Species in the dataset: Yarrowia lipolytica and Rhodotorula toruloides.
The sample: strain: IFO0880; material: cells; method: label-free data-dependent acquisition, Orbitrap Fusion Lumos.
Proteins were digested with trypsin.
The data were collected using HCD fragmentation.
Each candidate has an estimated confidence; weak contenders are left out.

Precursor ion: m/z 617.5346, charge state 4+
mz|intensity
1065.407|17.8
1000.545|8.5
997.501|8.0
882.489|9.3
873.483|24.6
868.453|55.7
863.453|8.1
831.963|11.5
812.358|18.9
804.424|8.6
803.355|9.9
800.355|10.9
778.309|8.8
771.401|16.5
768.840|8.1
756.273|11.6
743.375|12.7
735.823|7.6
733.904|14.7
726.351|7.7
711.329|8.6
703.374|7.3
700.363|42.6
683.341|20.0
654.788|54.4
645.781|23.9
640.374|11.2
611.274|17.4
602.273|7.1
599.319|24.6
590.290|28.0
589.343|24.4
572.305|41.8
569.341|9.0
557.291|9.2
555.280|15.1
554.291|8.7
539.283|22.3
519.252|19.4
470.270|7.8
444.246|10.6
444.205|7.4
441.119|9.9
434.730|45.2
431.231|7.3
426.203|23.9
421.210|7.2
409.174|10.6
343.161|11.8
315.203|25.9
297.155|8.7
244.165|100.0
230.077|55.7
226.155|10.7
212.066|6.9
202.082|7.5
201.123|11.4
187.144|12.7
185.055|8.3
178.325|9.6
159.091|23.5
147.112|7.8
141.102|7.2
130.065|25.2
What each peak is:
244.165	y2
230.077	b2
868.453	y8
654.788	y12(2+)
434.730	y8(2+)
700.363	y6
572.305	y5
315.203	y3
426.203	b4-18
645.781	y12-18(2+)
159.091	Imm-W
539.283	b5-18
683.341	y6-17
812.358	y15(2+)
611.274	y11(2+)
771.401	y7
555.280	y5-17
743.375	b6
343.161	b3
201.123	internal LS
226.155	y2-18
444.246	y4
803.355	y15-18(2+)
441.119	internal SAE[Cation:Al]E
557.291	b5
554.291	y5-18
297.155	internal PAQ
711.329	y13(2+)
768.840	y14(2+)
997.501	y9
147.112	y1
726.351	b6-17
202.082	a2
444.205	b4
212.066	b2-18
Proposed peptides:
- DNLTLWTSDLSAEEPAQQEAPK + an aluminium ion in place of three protons (+23.958 Da) (site open): 90%
Neutral mass: 2466.109 Da